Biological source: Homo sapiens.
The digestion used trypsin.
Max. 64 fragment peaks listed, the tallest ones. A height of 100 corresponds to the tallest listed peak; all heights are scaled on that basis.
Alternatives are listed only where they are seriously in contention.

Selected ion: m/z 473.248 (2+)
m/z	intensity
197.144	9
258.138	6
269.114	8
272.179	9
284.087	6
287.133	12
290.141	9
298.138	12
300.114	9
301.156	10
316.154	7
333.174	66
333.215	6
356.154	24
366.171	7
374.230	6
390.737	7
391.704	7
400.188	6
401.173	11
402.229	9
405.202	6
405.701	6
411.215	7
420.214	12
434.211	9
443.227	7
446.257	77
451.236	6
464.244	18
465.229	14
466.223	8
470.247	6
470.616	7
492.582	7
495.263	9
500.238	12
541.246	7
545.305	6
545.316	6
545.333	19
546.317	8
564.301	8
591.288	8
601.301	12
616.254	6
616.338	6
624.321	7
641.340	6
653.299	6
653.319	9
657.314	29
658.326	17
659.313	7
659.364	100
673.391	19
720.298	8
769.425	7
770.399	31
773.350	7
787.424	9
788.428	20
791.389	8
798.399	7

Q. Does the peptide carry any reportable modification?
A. Yes, this peptide has carbamidomethylation on the N-terminus.

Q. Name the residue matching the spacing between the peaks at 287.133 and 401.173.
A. Observed 114.040, residue mass 114.043, matched to asparagine (N).

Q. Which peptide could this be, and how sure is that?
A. [+57.0215]-TQNVLGEK
Conf.: 90%

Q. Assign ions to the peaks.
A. 258.138: y2-H2O; 287.133: b2; 316.154: y3-NH3; 333.174: y3; 401.173: b3; 446.257: y4; 464.244: precursor-H2O 2+; 500.238: b4; 545.333: y5; 653.319: b6-NH3; 659.364: y6; 769.425: y7-H2O; 770.399: y7-NH3; 787.424: y7

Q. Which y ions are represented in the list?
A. y3, y4, y5, y6 and y7.

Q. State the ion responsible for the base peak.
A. Ion y6 is the peak at m/z 659.364: the last 6 residues (NVLGEK), charge 1+.